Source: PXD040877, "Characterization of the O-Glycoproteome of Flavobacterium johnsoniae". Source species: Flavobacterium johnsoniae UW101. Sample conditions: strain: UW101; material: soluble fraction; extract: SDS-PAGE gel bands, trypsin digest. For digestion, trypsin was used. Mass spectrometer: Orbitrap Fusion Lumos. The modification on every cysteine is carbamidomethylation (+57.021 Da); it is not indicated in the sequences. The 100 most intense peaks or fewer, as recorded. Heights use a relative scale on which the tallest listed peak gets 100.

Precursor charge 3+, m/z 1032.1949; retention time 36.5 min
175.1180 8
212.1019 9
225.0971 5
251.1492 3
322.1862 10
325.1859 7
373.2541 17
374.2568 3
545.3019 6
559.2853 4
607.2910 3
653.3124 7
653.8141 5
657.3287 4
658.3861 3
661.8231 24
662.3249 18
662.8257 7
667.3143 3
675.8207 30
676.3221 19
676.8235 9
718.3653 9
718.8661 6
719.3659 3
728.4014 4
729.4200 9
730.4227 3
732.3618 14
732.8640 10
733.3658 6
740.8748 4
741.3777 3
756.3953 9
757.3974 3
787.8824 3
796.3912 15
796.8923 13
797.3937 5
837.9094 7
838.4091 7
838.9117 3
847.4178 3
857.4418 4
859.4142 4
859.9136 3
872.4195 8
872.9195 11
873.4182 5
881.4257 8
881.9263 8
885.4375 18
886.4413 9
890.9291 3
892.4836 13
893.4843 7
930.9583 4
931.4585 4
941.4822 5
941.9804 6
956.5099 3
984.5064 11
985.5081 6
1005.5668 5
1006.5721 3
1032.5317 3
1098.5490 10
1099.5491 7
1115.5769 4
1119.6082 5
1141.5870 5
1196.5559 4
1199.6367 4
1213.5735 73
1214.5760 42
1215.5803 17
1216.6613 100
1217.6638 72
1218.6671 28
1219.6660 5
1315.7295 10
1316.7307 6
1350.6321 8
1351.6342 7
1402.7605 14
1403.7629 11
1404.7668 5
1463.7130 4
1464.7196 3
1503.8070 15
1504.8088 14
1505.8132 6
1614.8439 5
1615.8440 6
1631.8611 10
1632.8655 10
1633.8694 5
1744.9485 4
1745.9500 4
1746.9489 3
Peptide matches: {"ISDRGQVEVNDHLQTSVPNIYAIGDVVR": "firm, 99%"}
Modified residues: none
Monoisotopic mass: 3093.5843 Da
Precursor error: -6.9 ppm
Backbone bonds with an ion: 20 of 27
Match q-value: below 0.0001
Protein match: Dihydrolipoyl dehydrogenase (Fjoh_2133, A5FI10)
Species: Flavobacterium johnsoniae
Measured neutral mass: 3093.563 Da
Residues the ladder does not order: I1-Q6, G24-D25
Peak assignments:
| m/z | ion |
|---|---|
| 175.1180 | y1 |
| 212.1019 | int PN |
| 251.1492 | int HL |
| 325.1859 | int PNI |
| 373.2541 | y3 |
| 374.2568 | y3 13C |
| 545.3019 | y5 |
| 559.2853 | int PNIYA |
| 607.2910 | b11++ |
| 657.3287 | b6 |
| 658.3861 | y6 |
| 675.8207 | b12++ |
| 676.3221 | b12++ 13C |
| 676.8235 | b12++ 13C2 |
| 728.4014 | a7 |
| 729.4200 | y7 |
| 730.4227 | y7 13C |
| 732.3618 | b13++ |
| 732.8640 | b13++ 13C |
| 733.3658 | b13++ 13C2 |
| 756.3953 | b7 |
| 757.3974 | b7 13C |
| 787.8824 | b14-NH3++ |
| 796.3912 | b14++ |
| 796.8923 | b14++ 13C |
| 797.3937 | b14++ 13C2 |
| 837.9094 | b15-H2O++ |
| 838.4091 | b15-H2O++ 13C |
| 838.9117 | b15-H2O++ 13C2 |
| 857.4418 | a8 |
| 881.4257 | b16-H2O++ |
| 881.9263 | b16-H2O++ 13C |
| 885.4375 | b8 |
| 886.4413 | b8 13C |
| 892.4836 | y8 |
| 893.4843 | y8 13C |
| 930.9583 | b17-H2O++ |
| 931.4585 | b17-H2O++ 13C |
| 956.5099 | a9 |
| 984.5064 | b9 |
| 985.5081 | b9 13C |
| 1005.5668 | y9 |
| 1006.5721 | y9 13C |
| 1098.5490 | b10 |
| 1099.5491 | b10 13C |
| 1119.6082 | y10 |
| 1196.5559 | b11-NH3 |
| 1199.6367 | y11-NH3 |
| 1213.5735 | b11 |
| 1214.5760 | b11 13C |
| 1215.5803 | b11 13C2 |
| 1216.6613 | y11 |
| 1217.6638 | y11 13C |
| 1218.6671 | y11 13C2 |
| 1219.6660 | y11 13C3 |
| 1315.7295 | y12 |
| 1316.7307 | y12 13C |
| 1350.6321 | b12 |
| 1351.6342 | b12 13C |
| 1402.7605 | y13 |
| 1403.7629 | y13 13C |
| 1404.7668 | y13 13C2 |
| 1463.7130 | b13 |
| 1464.7196 | b13 13C |
| 1503.8070 | y14 |
| 1504.8088 | y14 13C |
| 1505.8132 | y14 13C2 |
| 1614.8439 | y15-NH3 |
| 1615.8440 | y15-NH3 13C |
| 1631.8611 | y15 |
| 1632.8655 | y15 13C |
| 1633.8694 | y15 13C2 |
| 1744.9485 | y16 |
| 1745.9500 | y16 13C |
| 1746.9489 | y16 13C2 |